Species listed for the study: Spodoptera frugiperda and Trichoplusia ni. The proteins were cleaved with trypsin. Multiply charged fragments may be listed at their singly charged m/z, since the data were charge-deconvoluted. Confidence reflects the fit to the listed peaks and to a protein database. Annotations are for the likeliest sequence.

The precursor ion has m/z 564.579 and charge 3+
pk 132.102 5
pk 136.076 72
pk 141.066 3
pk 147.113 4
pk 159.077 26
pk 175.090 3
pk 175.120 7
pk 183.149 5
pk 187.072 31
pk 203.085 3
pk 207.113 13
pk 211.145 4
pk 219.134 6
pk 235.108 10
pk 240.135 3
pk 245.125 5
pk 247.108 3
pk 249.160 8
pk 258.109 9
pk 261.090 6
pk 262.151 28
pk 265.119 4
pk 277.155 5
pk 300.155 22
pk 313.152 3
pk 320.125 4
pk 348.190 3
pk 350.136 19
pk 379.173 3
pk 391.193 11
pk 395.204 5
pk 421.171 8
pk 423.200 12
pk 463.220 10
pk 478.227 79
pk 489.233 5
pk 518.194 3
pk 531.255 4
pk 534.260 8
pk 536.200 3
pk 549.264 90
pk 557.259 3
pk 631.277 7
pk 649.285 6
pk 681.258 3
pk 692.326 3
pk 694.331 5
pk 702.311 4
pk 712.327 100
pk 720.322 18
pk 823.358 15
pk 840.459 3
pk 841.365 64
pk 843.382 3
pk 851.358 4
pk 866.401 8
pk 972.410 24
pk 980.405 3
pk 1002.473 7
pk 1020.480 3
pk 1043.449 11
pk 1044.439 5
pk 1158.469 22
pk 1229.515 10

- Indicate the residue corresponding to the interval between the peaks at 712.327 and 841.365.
  The residue mass of glutamate (E) is 129.043, which matches the gap of 129.038.

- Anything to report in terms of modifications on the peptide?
  None to report.

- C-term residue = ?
  R, arginine.

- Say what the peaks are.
  136.076 -> imm(Y); 159.077 -> a2; 175.090 -> internal-AM-CO; 175.120 -> y1; 187.072 -> b2; 203.085 -> internal-AM; 207.113 -> internal-YA-CO; 235.108 -> internal-YA; 245.125 -> y2-NH3; 249.160 -> internal-LY-CO; 258.109 -> internal-ADA; 261.090 -> internal-ME; 262.151 -> y2; 277.155 -> internal-LY; 300.155 -> b3; 348.190 -> internal-ALY; 350.136 -> internal-YAD; 391.193 -> y3; 421.171 -> internal-YADA; 463.220 -> b4; 478.227 -> y4; 531.255 -> y5-H2O; 534.260 -> b5; 549.264 -> y5; 631.277 -> b6-H2O; 649.285 -> b6; 692.326 -> a7; 702.311 -> b7-H2O; 712.327 -> y6; 720.322 -> b7; 823.358 -> y7-H2O; 841.365 -> y7; 851.358 -> b8; 972.410 -> y8; 980.405 -> b9; 1043.449 -> y9; 1158.469 -> y10; 1229.515 -> y11

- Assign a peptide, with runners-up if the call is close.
  DALYADAMEYASESR 0.99